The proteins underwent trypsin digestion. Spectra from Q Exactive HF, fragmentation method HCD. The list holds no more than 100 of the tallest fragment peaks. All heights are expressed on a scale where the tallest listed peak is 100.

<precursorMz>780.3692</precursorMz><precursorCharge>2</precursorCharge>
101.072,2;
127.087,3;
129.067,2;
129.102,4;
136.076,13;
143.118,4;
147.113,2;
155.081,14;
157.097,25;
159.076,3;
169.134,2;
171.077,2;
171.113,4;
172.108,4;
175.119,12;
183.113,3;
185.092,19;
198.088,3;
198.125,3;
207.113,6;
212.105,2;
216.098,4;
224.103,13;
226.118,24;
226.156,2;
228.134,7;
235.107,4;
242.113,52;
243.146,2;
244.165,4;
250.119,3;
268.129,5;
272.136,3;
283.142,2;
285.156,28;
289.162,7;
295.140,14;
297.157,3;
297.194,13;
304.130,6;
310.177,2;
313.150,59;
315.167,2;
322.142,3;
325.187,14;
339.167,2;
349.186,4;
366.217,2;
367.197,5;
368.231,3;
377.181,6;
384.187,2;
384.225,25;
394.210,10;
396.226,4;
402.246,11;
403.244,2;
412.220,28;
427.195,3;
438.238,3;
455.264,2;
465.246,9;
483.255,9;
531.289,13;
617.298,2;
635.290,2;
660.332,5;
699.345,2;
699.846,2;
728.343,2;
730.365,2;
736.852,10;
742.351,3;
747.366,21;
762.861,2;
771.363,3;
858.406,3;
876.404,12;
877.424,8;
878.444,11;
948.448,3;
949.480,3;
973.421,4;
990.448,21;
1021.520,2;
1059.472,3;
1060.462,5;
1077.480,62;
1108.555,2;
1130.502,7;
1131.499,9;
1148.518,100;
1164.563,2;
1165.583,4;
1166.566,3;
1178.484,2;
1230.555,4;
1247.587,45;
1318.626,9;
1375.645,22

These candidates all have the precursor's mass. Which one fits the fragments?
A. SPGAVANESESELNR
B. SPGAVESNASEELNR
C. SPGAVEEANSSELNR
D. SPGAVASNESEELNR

D, that is, SPGAVASNESEELNR. For the b and y ions, the match counts are 16 for A, 16 for B, 13 for C and 19 for D.

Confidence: 0.99
Fragment assignments: 101.072 = internal-GA-CO | 127.087 = internal-PG-CO | 129.067 = internal-GA | 143.118 = internal-AV-CO | 155.081 = internal-PG | 157.097 = a2 | 159.076 = internal-AS | 171.113 = internal-AV | 175.119 = y1 | 185.092 = b2 | 224.103 = b3-H2O | 226.118 = internal-PGA | 228.134 = internal-LN | 242.113 = b3 | 272.136 = y2-NH3 | 285.156 = a4 | 289.162 = y2 | 295.140 = b4-H2O | 313.150 = b4 | 325.187 = internal-PGAV | 384.225 = a5 | 394.210 = b5-H2O | 396.226 = internal-PGAVA | 402.246 = y3 | 412.220 = b5 | 455.264 = a6 | 465.246 = b6-H2O | 483.255 = b6 | 531.289 = y4 | 660.332 = y5 | 728.343 = y14-NH3²⁺ | 736.852 = y14²⁺ | 747.366 = y6 | 771.363 = parent-H2O²⁺ | 876.404 = y7 | 973.421 = y8-NH3 | 990.448 = y8 | 1059.472 = y9-H2O | 1060.462 = y9-NH3 | 1077.480 = y9 | 1130.502 = y10-H2O | 1131.499 = y10-NH3 | 1148.518 = y10 | 1230.555 = y11-NH3 | 1247.587 = y11 | 1318.626 = y12 | 1375.645 = y13